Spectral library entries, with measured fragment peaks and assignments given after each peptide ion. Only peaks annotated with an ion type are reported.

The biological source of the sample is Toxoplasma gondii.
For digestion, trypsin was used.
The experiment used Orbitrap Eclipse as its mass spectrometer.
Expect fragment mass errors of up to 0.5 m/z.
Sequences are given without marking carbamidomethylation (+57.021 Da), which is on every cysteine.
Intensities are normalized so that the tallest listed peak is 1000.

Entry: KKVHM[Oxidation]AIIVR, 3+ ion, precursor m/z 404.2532
[86.05, 54] imm L/I
[110.12, 59] imm H
[129.11, 1000] b2++
[175.15, 166] y1
[274.20, 62] y2
[346.34, 133] b9+++
[387.30, 111] y3
[428.39, 55] y7++
[500.43, 78] y4
[501.37, 33] y4 M+1
[571.43, 105] y5
[718.49, 37] y6
Estimated probability: 99%

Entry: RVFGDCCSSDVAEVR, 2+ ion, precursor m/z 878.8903
[129.08, 180] a1
[175.12, 547] y1
[274.21, 1000] y2
[558.34, 196] b5-NH3
[573.40, 983] y5
[574.55, 266] y5 M+1
[575.36, 863] b5
[576.34, 283] b5 M+1
[735.50, 121] b6
[783.15, 258] b14-H2O++
[1167.57, 212] b10-NH3
[1182.62, 656] y10
[1183.59, 380] y10 M+1
[1184.55, 884] b10
[1185.54, 410] b10 M+1
[1283.62, 149] b11
[1354.68, 212] y12 or b12
[1466.73, 122] b13-NH3
[1483.69, 576] b13
[1484.78, 371] b13 M+1
[1501.76, 164] y13
Estimated probability: 99%

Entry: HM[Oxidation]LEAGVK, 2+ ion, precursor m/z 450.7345
[72.22, 197] imm V
[129.09, 703] y1-H2O
[147.11, 1000] y1
[246.20, 151] y2
[285.17, 296] b2
[303.31, 170] y3
[374.25, 356] y4
[375.35, 110] y4 M+1
[503.36, 113] y5
[527.31, 195] b4
[616.46, 482] y6
[617.45, 214] y6 M+1
[655.40, 429] b6
[656.39, 190] b6 M+1
[726.49, 121] a7
[754.48, 120] b7
[763.54, 244] y7
[764.52, 117] y7 M+1
Estimated probability: 99%